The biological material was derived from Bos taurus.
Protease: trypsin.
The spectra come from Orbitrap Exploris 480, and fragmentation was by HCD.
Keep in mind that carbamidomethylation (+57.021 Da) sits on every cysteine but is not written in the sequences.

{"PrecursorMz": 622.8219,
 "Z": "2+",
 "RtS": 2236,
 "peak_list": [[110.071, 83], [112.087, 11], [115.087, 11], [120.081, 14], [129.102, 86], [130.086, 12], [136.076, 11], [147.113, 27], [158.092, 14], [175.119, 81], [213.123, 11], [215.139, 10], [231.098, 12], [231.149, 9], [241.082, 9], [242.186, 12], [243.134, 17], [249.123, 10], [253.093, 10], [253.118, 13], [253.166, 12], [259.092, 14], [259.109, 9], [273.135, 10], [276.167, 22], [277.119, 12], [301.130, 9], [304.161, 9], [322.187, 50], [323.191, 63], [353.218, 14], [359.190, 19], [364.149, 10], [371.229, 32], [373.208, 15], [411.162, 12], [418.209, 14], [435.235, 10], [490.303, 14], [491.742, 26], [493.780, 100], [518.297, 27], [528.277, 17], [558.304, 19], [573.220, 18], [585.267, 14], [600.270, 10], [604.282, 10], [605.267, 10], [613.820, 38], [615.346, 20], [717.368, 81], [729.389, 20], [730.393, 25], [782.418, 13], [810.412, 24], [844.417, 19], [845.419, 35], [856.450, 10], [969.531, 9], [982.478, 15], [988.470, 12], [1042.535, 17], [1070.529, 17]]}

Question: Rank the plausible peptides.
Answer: EELRPNAPYR
Reliability: probable
Alternative assignments: nothing close

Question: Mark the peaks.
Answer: 112.087 = R-17 immonium | 136.076 = Y immonium | 158.092 = y1-17 | 175.119 = y1 | 231.098 = a2 | 241.082 = b2-18 | 259.092 = b2 | 304.161 = b5-18^2 | 359.190 = y6^2 | 418.209 = y3-17 | 435.235 = y3 | 493.780 = y8^2 | 528.277 = b4 | 558.304 = y9^2 | 613.820 = precursor-18^2 | 717.368 = y6 | 782.418 = a7 | 810.412 = b7 | 856.450 = y7-17 | 969.531 = y8-17 | 1042.535 = a9 | 1070.529 = b9